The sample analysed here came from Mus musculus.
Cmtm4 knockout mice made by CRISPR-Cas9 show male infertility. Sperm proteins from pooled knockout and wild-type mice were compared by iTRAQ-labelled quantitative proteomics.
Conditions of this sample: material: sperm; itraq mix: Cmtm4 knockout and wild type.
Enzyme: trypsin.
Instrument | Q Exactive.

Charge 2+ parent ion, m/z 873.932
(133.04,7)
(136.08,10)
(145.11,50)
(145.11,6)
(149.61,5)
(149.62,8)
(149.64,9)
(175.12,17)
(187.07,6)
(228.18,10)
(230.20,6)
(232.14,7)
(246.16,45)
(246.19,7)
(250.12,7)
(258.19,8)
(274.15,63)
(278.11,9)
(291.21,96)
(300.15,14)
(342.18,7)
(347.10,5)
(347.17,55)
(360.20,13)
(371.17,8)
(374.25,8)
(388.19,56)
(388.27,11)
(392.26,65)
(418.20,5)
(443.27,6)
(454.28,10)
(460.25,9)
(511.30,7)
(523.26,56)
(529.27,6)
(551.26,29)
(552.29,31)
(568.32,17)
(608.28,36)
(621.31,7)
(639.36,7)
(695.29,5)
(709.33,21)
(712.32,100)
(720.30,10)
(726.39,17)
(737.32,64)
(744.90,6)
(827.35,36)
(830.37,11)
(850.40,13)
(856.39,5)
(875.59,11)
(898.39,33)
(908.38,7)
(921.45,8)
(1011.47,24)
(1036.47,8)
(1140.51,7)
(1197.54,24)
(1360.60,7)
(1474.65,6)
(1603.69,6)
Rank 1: [+144.1021]-SDISGSC[+57.0215]GISAGGYK[+144.1021] [99%]
Modified residues: an iTRAQ 4-plex tag on the N-terminus, carbamidomethylation on C7 and an iTRAQ 4-plex tag on K15 | Cleavages seen: 10 of 14 | Source protein: Disintegrin and metalloproteinase domain-containing protein 2 (Adam2, Q60718) | Residues: 522-536 | Species: Mus musculus | Neutral mass: 1745.849 Da
Annotated peaks: y1 = 291.21; y2 = 454.28; y3 = 511.30; y4 = 568.32; y5 = 639.36; y6 = 726.39; b1 = 232.14; b2 = 347.17; b3 = 460.25; b8 = 908.38; b4-H2O = 529.27; immonium C(cam) = 133.04; immonium Y = 136.08; whole tag = 145.11